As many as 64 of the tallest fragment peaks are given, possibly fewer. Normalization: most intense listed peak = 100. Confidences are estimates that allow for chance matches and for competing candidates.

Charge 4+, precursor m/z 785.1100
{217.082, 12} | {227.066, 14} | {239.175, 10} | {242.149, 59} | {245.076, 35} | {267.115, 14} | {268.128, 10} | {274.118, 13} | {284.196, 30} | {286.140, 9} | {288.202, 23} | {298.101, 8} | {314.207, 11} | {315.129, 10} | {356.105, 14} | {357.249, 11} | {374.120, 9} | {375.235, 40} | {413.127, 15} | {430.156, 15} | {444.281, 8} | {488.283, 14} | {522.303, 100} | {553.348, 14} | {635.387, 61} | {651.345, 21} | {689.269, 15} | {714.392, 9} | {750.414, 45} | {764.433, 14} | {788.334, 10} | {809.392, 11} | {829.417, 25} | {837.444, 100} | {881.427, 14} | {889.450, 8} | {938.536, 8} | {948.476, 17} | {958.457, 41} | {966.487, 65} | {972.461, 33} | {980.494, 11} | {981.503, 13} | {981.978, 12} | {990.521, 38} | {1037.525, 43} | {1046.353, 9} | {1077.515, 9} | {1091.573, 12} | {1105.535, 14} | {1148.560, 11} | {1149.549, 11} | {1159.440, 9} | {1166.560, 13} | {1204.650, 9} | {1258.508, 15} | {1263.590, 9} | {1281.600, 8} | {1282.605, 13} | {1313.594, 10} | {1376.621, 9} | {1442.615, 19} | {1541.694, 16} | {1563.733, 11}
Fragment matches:
  288.202 y_2+
  375.235 y_3+
  522.303 y_4+
  635.387 y_5+
  750.414 y_6+
  837.444 y_7+
  966.487 y_8+
  1037.525 y_9+
  1166.560 y_10+
  1281.600 y_11+
  284.196 b_3+
  809.392 b_7+
  972.461 b_8+
  1313.594 b_11+
  1442.615 b_12+
  1541.694 b_13+
  948.476 y_8-H2O+
  1148.560 y_10-H2O+
  1149.549 y_10-NH3+
  1263.590 y_11-H2O+
  217.082 internal ES
  227.066 internal ED-H2O
  245.076 internal ED
  268.128 internal EVG-H2O
  286.140 internal EVG
  315.129 internal GQE
  374.120 internal EDE
  430.156 internal GQED
  1282.605 y_11+ isotope
Top hit: ALVLDC(+57.02)HYPEDEVGQEDEAESDIFSIR at M+1, probability 90%
PTMs: carbamidomethylation on C6; Order taken from the database: A1-V3, L4-H7, P9-D11, G14-E16, I26-R27

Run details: The sample derives from Homo sapiens. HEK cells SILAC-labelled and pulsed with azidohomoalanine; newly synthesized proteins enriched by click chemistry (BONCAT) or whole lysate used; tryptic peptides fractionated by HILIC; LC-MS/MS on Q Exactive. Recorded for this sample: material: cultured cells; fraction: HILIC fraction 11. Protein cleavage by trypsin. The fragments were produced by HCD.